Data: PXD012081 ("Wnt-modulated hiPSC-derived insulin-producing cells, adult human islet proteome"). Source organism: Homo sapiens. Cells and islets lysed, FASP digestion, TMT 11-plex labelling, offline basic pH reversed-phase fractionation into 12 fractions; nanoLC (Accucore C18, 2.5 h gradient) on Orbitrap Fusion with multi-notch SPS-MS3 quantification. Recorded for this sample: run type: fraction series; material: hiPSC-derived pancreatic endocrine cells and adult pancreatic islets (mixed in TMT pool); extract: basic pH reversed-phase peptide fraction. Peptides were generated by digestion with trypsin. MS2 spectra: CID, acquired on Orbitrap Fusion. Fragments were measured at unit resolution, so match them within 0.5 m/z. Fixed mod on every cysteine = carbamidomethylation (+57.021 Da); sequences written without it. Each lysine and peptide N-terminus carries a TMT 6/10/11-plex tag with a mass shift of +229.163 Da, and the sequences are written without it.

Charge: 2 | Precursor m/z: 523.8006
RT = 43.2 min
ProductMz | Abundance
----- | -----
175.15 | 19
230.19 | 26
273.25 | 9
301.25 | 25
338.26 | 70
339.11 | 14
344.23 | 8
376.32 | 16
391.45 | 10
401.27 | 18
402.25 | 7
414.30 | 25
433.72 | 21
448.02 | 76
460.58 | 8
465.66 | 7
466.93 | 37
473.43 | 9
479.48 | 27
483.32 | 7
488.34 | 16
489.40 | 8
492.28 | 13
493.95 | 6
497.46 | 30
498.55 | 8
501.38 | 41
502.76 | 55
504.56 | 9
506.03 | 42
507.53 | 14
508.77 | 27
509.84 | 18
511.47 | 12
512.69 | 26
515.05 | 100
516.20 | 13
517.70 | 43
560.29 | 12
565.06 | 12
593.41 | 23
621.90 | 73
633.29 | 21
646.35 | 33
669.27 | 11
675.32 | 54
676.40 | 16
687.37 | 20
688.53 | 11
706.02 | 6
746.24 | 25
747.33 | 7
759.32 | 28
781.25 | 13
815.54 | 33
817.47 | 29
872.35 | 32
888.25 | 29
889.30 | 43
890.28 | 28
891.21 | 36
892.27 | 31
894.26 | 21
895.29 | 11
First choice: AISWQGR [almost certain]
Formula: C44[13C]4H76N13[15N]O12
Error: -0.5 ppm
Matched intensity: 24%
Protein match: Lysine-specific demethylase 5C (KDM5C, P41229)
Observed mass: 1045.587 Da
Order not fixed by the main ion series: none
Fragment annotation:
515.05 precursor-H2O^2
501.38 b3
815.54 b5
872.35 b6
414.30 b2
301.25 b1
746.24 y6
633.29 y5
687.37 b4
175.15 y1
688.53 b4 iso1
473.43 a3
273.25 a1
747.33 y6 iso1
483.32 b3-H2O